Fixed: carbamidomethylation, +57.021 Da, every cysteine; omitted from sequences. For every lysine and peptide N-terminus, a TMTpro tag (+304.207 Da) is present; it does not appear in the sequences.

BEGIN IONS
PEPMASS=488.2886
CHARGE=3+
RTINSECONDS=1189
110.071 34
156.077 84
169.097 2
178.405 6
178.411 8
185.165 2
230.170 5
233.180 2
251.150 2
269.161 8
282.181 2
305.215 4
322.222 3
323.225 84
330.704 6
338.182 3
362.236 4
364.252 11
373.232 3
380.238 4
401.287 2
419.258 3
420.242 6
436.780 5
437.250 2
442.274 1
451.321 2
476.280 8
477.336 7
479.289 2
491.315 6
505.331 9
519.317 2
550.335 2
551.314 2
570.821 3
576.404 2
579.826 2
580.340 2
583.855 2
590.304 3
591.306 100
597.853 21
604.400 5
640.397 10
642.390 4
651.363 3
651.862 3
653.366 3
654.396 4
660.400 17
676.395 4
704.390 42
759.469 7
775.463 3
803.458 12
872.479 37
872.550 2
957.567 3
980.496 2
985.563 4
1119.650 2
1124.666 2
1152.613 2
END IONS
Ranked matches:
1. GGAAVVLEGTLTA 0.80
Measured neutral mass: 1461.844 Da
Fragment assignments:
whole tag: 305.215
b1: 362.236
b2: 419.258
y6: 591.306
b5-H2O: 642.390
b5: 660.400
y7: 704.390
b6: 759.469
y8: 803.458
b7: 872.550

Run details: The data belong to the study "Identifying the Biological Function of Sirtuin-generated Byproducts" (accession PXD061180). Organism of origin: Homo sapiens. The sample: strain: HCT116; material: cell lysate; extract: soluble fraction after 48-58 °C heat gradient; multiplexed treatments: water control, O-acetyl-ADP-ribose, ADP-ribose, nicotinamide, NAD, AMP (1 mM each). Digestion enzyme: trypsin. Data were collected with HCD fragmentation on Orbitrap Fusion Lumos.